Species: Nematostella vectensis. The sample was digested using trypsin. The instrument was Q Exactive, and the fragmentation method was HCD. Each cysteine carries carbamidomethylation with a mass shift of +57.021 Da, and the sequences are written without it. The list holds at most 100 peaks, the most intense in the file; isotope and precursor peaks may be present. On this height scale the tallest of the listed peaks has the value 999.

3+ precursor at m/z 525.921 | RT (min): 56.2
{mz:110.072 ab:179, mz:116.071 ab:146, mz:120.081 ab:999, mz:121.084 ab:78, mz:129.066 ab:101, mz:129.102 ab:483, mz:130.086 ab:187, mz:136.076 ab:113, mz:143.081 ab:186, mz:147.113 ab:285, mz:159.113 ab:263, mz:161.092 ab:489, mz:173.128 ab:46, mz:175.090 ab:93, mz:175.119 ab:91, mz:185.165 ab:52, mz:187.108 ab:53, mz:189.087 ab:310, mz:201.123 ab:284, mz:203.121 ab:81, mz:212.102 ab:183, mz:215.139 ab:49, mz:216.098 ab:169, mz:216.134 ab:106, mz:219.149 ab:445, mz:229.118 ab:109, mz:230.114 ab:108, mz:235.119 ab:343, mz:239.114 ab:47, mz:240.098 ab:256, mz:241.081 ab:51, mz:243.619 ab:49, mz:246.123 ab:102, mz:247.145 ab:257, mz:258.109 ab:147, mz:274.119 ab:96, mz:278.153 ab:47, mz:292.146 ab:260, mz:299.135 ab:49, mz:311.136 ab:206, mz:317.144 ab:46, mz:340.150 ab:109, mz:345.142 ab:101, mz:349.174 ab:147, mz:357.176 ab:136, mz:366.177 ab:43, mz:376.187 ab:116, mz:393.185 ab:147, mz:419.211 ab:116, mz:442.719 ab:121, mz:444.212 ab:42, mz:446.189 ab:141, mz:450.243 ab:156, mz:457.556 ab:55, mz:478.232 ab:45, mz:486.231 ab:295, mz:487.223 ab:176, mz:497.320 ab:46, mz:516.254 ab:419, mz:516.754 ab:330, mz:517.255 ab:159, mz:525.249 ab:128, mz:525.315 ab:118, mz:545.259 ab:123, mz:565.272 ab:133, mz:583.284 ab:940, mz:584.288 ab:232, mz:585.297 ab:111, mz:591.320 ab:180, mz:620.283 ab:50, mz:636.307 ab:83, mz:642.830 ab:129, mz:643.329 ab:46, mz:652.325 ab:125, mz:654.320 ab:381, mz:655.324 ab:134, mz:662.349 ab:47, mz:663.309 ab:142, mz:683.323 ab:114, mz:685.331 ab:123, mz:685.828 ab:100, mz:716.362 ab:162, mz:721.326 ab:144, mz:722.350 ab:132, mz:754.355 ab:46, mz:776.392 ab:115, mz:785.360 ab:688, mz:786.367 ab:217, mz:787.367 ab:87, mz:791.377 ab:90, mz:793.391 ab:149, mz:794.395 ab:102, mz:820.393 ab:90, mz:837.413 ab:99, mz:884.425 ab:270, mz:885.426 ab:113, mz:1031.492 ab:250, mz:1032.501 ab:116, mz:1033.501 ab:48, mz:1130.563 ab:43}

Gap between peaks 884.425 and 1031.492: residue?
Observed 147.067, residue mass 147.068, matched to phenylalanine (F).

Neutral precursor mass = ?
In daltons, 1574.741, from (m/z − 1.00728) × 3.

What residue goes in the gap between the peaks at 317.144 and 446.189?
The gap is 129.045, which matches glutamate (E), residue mass 129.043.

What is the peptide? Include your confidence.
1. TSQEVFVMAPHSKD: secure, 99%

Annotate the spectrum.
immonium H 110.072, immonium F 120.081, immonium F M+1 121.084, a2 161.092, y3 2+ 175.090, b2 189.087, internal-EV-CO 201.123, internal-SQ 216.098, internal-SK 216.134, internal-VF-CO 219.149, internal-EV 229.118, internal-QE-CO 230.114, internal-PH 235.119, internal-QE-H2O 240.098, y4 2+ 243.619, internal-VF 247.145, internal-QE 258.109, y5 2+ 292.146, b3-H2O 299.135, b3 317.144, internal-SQE 345.142, y3 349.174, internal-QEV 357.176, internal-EVF 376.187, y7 2+ 393.185, y8 2+ 442.719, internal-SQEV 444.212, b4 446.189, internal-PHSK 450.243, y4 486.231, y9 2+ 516.254, y9 2+ M+1 516.754, y9 2+ M+2 517.255, b5 545.259, y5-H2O 565.272, y5 583.284, y5 M+1 584.288, y5 M+2 585.297, y6-H2O 636.307, y6 654.320, y6 M+1 655.324, y12-H2O 2+ 685.331, y12-H2O 2+ M+1 685.828, y7 785.360, y7 M+1 786.367, y7 M+2 787.367, y8 884.425, y8 M+1 885.426, y9 1031.492, y9 M+1 1032.501, y9 M+2 1033.501, y10 1130.563

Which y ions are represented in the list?
y3, y4, y5, y6, y7, y8, y9 and y10.